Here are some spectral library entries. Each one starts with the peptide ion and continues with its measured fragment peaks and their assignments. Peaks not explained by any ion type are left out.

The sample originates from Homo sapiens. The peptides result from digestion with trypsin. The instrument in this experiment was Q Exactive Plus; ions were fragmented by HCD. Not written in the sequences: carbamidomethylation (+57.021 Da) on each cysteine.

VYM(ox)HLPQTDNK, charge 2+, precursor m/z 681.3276
101.071 18 imm. Q
110.072 28 imm. H
129.102 100 y1-H2O
130.086 18 y1-NH3
136.076 27 imm. Y
147.113 33 y1
235.144 13 a2
244.129 4 y2-NH3
261.155 26 y2
410.173 5 b3
518.260 9 y9-CH4SO++
547.235 10 b4
550.258 9 y9++
660.313 19 b5
672.320 9 parent-H2O++
672.822 10 parent-NH3++
685.321 4 y6-NH3
702.342 48 y6
815.418 13 y7
952.480 9 y8
Certainty: near certain

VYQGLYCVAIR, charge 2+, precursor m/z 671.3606
101.071 43 imm. Q
133.043 13 imm. C(cam)
136.076 100 imm. Y
143.118 6 internal GL-CO
157.109 4 y1-H2O
158.093 4 y1-NH3
171.113 4 internal GL
175.119 32 y1
186.087 9 internal QG
235.144 61 a2
263.139 20 b2
271.177 4 y2-NH3
288.203 7 y2
292.129 16 internal YQ
299.171 9 internal QGL
349.151 6 internal YQG
359.239 14 y3
373.189 5 b3-H2O
391.199 9 b3
448.221 4 b4
458.312 10 y4
462.235 4 internal YQGL
618.340 25 y5
781.402 49 y6
894.487 17 y7
951.508 75 y8
1062.542 14 y9-NH3
1079.566 41 y9
Certainty: very likely

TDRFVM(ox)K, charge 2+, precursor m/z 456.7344
72.082 41 imm. V
74.061 25 a1
84.081 77 imm. K-NH3
88.040 3 imm. D
101.108 8 imm. K
112.087 7 imm. R-NH3
120.081 5 imm. F
129.102 98 y1-H2O
130.086 45 y1-NH3
147.113 56 y1
189.087 3 a2
230.149 19 y2-CH4SO
294.153 18 y2
316.697 5 y5-CH4SO++
348.695 12 y5++
373.184 9 b3
424.735 100 parent-CH4SO++
447.725 3 parent-H2O++
492.254 8 a4
520.253 8 b4
591.326 27 a5
619.321 35 b5
702.354 13 b6-CH4SO
766.353 13 b6
Certainty: near certain

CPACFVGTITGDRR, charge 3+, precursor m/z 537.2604
120.081 84 imm. F
133.043 55 a1
166.114 39 y2++
175.119 83 y1
329.127 31 b3
331.220 37 y2
483.915 28 y13+++
487.773 29 y9++
531.251 29 parent-H2O+++
561.306 53 y10++
641.322 74 y11++
676.841 100 y12++
725.365 37 y13++
858.441 19 y8-NH3
Certainty: near certain

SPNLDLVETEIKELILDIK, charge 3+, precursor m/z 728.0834
157.097 63 a2
184.107 5 internal PN-CO
185.092 47 b2
185.164 7 internal LV-CO
199.180 8 internal LI-CO
200.139 23 internal NL-CO
201.124 35 internal LD-CO
212.103 28 internal PN
213.160 8 internal LV
215.140 6 internal EI-CO
225.122 6 internal EI-H2O
227.176 7 internal LI
228.135 26 internal NL
229.118 39 internal LD
242.187 8 y2-H2O
243.133 8 internal EI
260.197 100 y2
281.126 9 b3-H2O
299.136 31 b3
328.188 6 internal DLV
342.203 10 internal LDL
343.160 7 internal NLD
375.223 9 y3
440.216 10 internal PNLD
456.244 6 internal NLDL
488.309 8 y4
527.244 10 b5
640.334 10 b6
657.897 7 y11++
699.069 28 y18+++
722.068 7 parent-H2O+++
722.421 27 y12++
771.952 25 y13++
828.493 30 y14++
843.521 22 y7
885.997 42 y15++
942.548 29 y16++
971.614 10 y8
999.568 31 y17++
1443.840 8 y12
Certainty: near certain

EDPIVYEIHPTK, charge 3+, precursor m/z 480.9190
102.055 24 a1
110.072 55 imm. H
129.102 58 y1-H2O
130.086 28 y1-NH3
136.076 100 imm. Y
147.113 47 y1
217.082 20 a2
227.067 23 b2-H2O
245.076 10 b2
324.119 19 b3-H2O
345.214 41 y3
399.560 23 y10+++
425.243 11 internal DPIV
444.234 19 y7++
464.258 14 y4-H2O
493.767 11 y8++
595.356 14 y5
724.399 27 y6
887.464 33 y7
986.531 18 y8
Certainty: near certain